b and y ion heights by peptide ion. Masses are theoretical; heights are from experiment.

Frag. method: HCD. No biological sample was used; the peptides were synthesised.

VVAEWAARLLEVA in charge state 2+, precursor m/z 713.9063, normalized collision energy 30
<pre>
(189.123, 54) = y2
(199.144, 99) = b2
(270.181, 37) = b3
(399.224, 25) = b4
(442.243, 49) = b8(2+)
(498.785, 10) = b9(2+)
(700.435, 12) = y6
(771.472, 37) = y7
(842.509, 63) = y8
(883.478, 42) = b8
(996.562, 41) = b9
(1028.589, 63) = y9
(1109.647, 49) = b10
(1157.631, 29) = y10
(1228.668, 87) = y11
(1238.689, 100) = b11
</pre>

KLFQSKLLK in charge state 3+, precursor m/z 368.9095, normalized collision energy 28
<pre>
(147.113, 75) = y1
(242.186, 12) = b2
(260.197, 37) = y2
(294.708, 7) = y5(2+)
(358.737, 11) = y6(2+)
(373.281, 45) = y3
(389.255, 18) = b3
(423.266, 18) = b7(2+)
(432.271, 100) = y7(2+)
(479.808, 7) = b8(2+)
(488.813, 87) = y8(2+)
(501.376, 12) = y4
(588.408, 68) = y5
(604.345, 29) = b5
(716.466, 86) = y6
(732.440, 9) = b6
(845.524, 11) = b7
(863.535, 39) = y7
</pre>

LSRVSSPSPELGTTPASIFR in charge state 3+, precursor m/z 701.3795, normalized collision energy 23
<pre>
(201.123, 1) = b2
(322.187, 1) = y2
(345.700, 22) = y6(2+)
(396.224, 9) = y7(2+)
(407.725, 3) = b8(2+)
(435.271, 1) = y3
(456.251, 1) = b9(2+)
(520.772, 39) = b10(2+)
(522.303, 3) = y4
(531.801, 6) = y10(2+)
(543.325, 1) = b5
(577.314, 53) = b11(2+)
(593.341, 3) = y5
(605.825, 29) = b12(2+)
(630.357, 8) = b6
(644.848, 42) = y12(2+)
(656.349, 19) = b13(2+)
(690.393, 100) = y6
(706.873, 27) = b14(2+)
(780.407, 1) = y15(2+)
(791.441, 25) = y7
(814.442, 44) = b8
(873.457, 1) = y17(2+)
(892.489, 23) = y8
(949.510, 62) = y9
(951.508, 5) = y18(2+)
(1040.537, 24) = b10
(1062.594, 10) = y10
(1153.621, 4) = b11
(1191.637, 3) = y11
(1210.643, 4) = b12
(1412.738, 5) = b14
</pre>

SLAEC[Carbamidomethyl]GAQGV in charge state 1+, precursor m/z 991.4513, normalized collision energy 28
<pre>
(118.086, 4) = y1
(201.123, 16) = b2
(272.160, 28) = b3
(303.166, 44) = y3
(374.203, 9) = y4
(401.203, 38) = b4
(431.225, 15) = y5
(561.234, 41) = b5
(591.255, 93) = y6
(618.255, 40) = b6
(689.292, 100) = b7
(720.298, 26) = y7
(791.335, 27) = y8
(817.351, 66) = b8
(874.372, 38) = b9
</pre>

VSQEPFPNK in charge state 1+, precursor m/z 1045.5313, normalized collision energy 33
<pre>
(147.113, 2) = y1
(187.108, 1) = b2
(261.156, 8) = y2
(315.166, 4) = b3
(358.208, 100) = y3
(444.209, 18) = b4
(505.277, 11) = y4
(541.262, 6) = b5
(602.330, 56) = y5
(688.330, 8) = b6
(731.372, 4) = y6
(859.431, 2) = y7
(946.463, 5) = y8
</pre>

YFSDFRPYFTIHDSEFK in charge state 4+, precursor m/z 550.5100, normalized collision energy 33
<pre>
(147.113, 50) = y1
(294.181, 100) = y2
(311.139, 32) = b2
(381.674, 79) = y6(2+)
(398.171, 2) = b3
(423.224, 4) = y3
(438.217, 13) = y7(2+)
(457.214, 6) = b7(2+)
(488.740, 7) = y8(2+)
(510.256, 28) = y4
(513.198, 3) = b4
(513.925, 1) = y12(3+)
(562.275, 5) = y9(2+)
(562.947, 75) = y13(3+)
(601.290, 6) = y14(3+)
(625.283, 54) = y5
(630.300, 80) = y15(3+)
(679.323, 42) = y16(3+)
(692.333, 8) = y11(2+)
(762.342, 75) = y6
(770.383, 3) = y12(2+)
(843.917, 14) = y13(2+)
(875.426, 16) = y7
(901.431, 11) = y14(2+)
(913.420, 15) = b7
(944.947, 15) = y15(2+)
(976.473, 10) = y8
(1123.542, 3) = y9
(1383.658, 1) = y11
</pre>

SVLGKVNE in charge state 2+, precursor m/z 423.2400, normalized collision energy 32
<pre>
(148.060, 10) = y1
(187.108, 73) = b2
(262.103, 12) = y2
(330.190, 4) = y6(2+)
(361.172, 12) = y3
(489.267, 18) = y4
(546.288, 70) = y5
(584.377, 2) = b6
(659.372, 100) = y6
</pre>

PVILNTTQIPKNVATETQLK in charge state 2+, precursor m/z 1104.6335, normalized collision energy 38
<pre>
(147.113, 7) = y1
(197.128, 100) = b2
(260.197, 10) = y2
(310.213, 71) = b3
(388.255, 5) = y3
(423.297, 15) = b4
(489.303, 10) = y4
(537.340, 11) = b5
(618.346, 9) = y5
(638.387, 4) = b6
(719.393, 13) = y6
(790.430, 15) = y7
(867.493, 10) = b8
(889.499, 3) = y8
(980.578, 4) = b9
(1003.542, 5) = y9
(1131.637, 3) = y10
(1228.690, 55) = y11
(1341.774, 4) = y12
</pre>

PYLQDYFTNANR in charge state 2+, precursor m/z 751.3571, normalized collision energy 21
<pre>
(175.119, 9) = y1
(261.123, 100) = b2
(289.162, 12) = y2
(360.199, 12) = y3
(374.207, 72) = b3
(474.242, 22) = y4
(502.266, 49) = b4
(564.757, 7) = y9(2+)
(575.290, 38) = y5
(617.293, 63) = b5
(621.299, 27) = y10(2+)
(702.831, 16) = y11(2+)
(722.358, 63) = y6
(780.356, 27) = b6
(885.421, 65) = y7
(927.425, 15) = b7
(1000.448, 70) = y8
(1028.472, 7) = b8
(1128.507, 71) = y9
(1142.515, 2) = b9
(1213.552, 5) = b10
(1241.591, 68) = y10
(1327.595, 1) = b11
(1404.654, 8) = y11
</pre>

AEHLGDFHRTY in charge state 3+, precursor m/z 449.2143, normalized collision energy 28
<pre>
(182.081, 7) = y1
(201.087, 12) = b2
(283.129, 4) = y2
(288.648, 34) = y4(2+)
(312.143, 1) = b6(2+)
(338.146, 26) = b3
(362.182, 100) = y5(2+)
(419.696, 4) = y6(2+)
(439.230, 25) = y3
(448.206, 30) = y7(2+)
(451.230, 7) = b4
(454.206, 1) = b8(2+)
(504.749, 40) = y8(2+)
(508.251, 2) = b5
(532.257, 2) = b9(2+)
(573.278, 57) = y9(2+)
(576.289, 23) = y4
(582.781, 1) = b10(2+)
(623.278, 24) = b6
(637.799, 4) = y10(2+)
(723.357, 5) = y5
(770.347, 2) = b7
(838.384, 2) = y6
(895.406, 14) = y7
(1008.490, 6) = y8
</pre>

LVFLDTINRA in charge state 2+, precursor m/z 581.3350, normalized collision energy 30
<pre>
(213.160, 70) = b2
(246.156, 2) = y2
(360.228, 23) = b3
(473.283, 11) = y4
(475.259, 7) = y8(2+)
(574.331, 35) = y5
(689.358, 87) = y6
(802.442, 46) = y7
(949.510, 100) = y8
(1048.579, 6) = y9
</pre>